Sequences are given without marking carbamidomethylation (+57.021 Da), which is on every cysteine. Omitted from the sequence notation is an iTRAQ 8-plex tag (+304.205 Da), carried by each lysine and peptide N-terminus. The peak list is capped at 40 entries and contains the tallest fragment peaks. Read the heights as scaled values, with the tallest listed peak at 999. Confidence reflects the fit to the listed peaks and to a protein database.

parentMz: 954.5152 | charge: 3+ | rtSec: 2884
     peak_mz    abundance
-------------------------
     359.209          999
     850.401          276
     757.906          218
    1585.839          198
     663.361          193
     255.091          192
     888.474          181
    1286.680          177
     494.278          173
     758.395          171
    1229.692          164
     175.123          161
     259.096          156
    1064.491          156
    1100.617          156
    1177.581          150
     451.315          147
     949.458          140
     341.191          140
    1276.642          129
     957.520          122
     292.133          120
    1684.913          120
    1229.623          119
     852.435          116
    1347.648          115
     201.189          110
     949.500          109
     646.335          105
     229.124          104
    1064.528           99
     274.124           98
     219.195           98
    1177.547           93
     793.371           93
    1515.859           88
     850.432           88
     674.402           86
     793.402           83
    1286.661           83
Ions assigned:
341.191	y3-H2O+
359.209	y3+
494.278	b6++
646.335	b3-NH3+
663.361	b3+
757.906	b11++
793.371	y7+
850.401	y8+
888.474	b5+
949.458	y9+
1064.491	y10+
1100.617	b7+
1177.581	y11+
1229.692	b8+
1276.642	y12+
1286.680	b9+
1585.839	b12+
1684.913	b13+
First choice: SRDPQVLEGLDAVLDVGGVYDPSR, 99%
Share of listed intensity explained: 60% | Cleavages seen: 14 of 23 | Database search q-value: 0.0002 | Neutral mass: 2860.524 Da | Order taken from the database: S1-D3, P4-Q5, L10-D11, G18-D21, P22-R24

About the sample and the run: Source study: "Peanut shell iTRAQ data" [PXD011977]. Species of origin: Arachis hypogaea. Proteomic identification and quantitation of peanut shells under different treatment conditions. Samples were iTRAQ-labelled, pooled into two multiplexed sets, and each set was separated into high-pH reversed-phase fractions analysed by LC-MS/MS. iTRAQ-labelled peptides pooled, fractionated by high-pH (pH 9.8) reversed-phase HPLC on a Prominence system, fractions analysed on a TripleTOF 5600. Sample details: run type: fraction series; material: shell; extract: high-pH reversed-phase peptide fraction; itraq channels: mixed treatment conditions. Proteins were digested with trypsin. For these measurements the instrument was TripleTOF 5600.